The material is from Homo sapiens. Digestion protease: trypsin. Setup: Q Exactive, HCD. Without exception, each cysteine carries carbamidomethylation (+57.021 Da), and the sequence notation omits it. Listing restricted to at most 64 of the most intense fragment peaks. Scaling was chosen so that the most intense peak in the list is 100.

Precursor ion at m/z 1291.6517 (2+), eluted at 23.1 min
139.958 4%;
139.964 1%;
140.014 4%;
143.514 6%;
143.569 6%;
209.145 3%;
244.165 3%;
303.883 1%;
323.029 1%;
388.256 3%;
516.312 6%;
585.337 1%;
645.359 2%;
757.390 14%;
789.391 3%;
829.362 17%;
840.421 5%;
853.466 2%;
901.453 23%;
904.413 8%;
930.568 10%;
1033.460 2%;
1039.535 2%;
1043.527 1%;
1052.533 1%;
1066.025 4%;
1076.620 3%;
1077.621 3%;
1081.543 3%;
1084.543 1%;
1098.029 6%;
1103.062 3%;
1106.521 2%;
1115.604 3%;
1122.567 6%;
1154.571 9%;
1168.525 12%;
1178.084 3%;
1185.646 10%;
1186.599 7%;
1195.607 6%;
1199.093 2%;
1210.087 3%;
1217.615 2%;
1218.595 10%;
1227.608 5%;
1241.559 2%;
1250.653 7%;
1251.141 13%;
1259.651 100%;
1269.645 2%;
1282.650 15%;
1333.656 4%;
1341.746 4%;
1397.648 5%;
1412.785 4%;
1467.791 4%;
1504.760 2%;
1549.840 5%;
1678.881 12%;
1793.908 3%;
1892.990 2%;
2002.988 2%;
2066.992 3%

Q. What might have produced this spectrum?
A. GKQTM[Oxidation]QVDEHARPQTTLEQLQK
P(correct): 0.98

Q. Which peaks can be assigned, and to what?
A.
mz,ion
1259.65,p-CH4SO++
1282.65,p-H2O++
1678.88,y14
1185.65,y10
1218.60,b21++
1154.57,b20++
904.41,b8
1098.03,b19++
516.31,y4
1397.65,b12
1549.84,y13
840.42,b8-CH4SO
1412.79,y12
1333.66,b12-CH4SO
1341.75,y11
1793.91,y15
1210.09,b21-NH3++
789.39,b7
2066.99,b18
388.26,y3
645.36,y5
1106.52,b10-CH4SO
2002.99,b18-CH4SO
1241.56,b11
1033.46,b9
1892.99,y16
1199.09,y20++
1084.54,y18++

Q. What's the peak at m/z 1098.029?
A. That peak, m/z 1098.029, is b19++: the first 19 residues (GKQTMQVDEHARPQTTLEQ), charge 2+.